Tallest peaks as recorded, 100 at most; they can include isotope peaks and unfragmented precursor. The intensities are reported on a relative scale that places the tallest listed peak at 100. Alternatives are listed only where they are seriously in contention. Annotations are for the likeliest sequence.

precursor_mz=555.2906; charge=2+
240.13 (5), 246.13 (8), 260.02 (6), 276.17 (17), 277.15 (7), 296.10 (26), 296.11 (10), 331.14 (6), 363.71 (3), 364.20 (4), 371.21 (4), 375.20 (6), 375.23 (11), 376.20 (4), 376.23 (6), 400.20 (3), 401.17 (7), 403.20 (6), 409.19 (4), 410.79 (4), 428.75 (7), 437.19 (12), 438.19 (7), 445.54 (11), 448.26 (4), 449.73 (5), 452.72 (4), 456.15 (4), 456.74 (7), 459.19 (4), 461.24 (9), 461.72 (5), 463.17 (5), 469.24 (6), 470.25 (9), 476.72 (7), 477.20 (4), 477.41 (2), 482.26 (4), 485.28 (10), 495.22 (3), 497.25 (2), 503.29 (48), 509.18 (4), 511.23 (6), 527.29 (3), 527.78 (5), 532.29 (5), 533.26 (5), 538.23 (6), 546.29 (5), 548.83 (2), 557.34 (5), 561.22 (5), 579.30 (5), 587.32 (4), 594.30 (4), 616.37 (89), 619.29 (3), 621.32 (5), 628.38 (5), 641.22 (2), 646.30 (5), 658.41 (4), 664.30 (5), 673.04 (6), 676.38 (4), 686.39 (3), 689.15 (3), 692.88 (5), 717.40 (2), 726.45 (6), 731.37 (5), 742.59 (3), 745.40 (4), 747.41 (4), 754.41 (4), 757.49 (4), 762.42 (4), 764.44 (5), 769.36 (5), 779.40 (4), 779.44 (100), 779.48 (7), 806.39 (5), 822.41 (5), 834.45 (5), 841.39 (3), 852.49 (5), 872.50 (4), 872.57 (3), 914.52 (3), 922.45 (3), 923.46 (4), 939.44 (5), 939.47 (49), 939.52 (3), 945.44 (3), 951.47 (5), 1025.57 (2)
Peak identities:
  276.17 y2 +TR
  375.23 y3 +V
  503.29 y4 +Q
  616.37 y5 +L
  779.44 y6 +Y
  939.47 y7 +C[+57.0215]
  470.25 y7^2
  331.14 b3 +GLC[+57.0215]
  485.28 y4-H2O
  762.42 y6-NH3
  922.45 y7-NH3
  461.24 y7-H2O^2
  461.72 y7-NH3^2
  546.29 parent-H2O^2
  277.15 int. YL
  437.19 int. LC[+57.0215]Y
  376.23 y3 M+1
  438.19 int. LC[+57.0215]Y M+1
Peptide: GLC[+57.0215]YLQVTR (99%)
Monoisotopic mass: 1108.5699 Da
Precursor mass error: -2.9 ppm
Explained intensity: 50%
From protein: Probable branched-chain-amino-acid aminotransferase (CCNA_01818, A0A0H3CAD9)
Protein positions: 87-95
Taxon: Caulobacter vibrioides
Measured neutral mass: 1108.567 Da
Termini: one end was not made by the enzyme
Stretches of unproven order: G1-L2, T8-R9

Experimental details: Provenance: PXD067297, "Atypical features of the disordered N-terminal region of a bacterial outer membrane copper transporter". The material is from Caulobacter vibrioides NA1000. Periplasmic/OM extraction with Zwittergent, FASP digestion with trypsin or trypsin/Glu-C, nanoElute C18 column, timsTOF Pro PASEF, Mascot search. The sample: strain: NA1000; medium: PYE. Proteolysis: trypsin. Acquisition instrument: timsTOF Pro.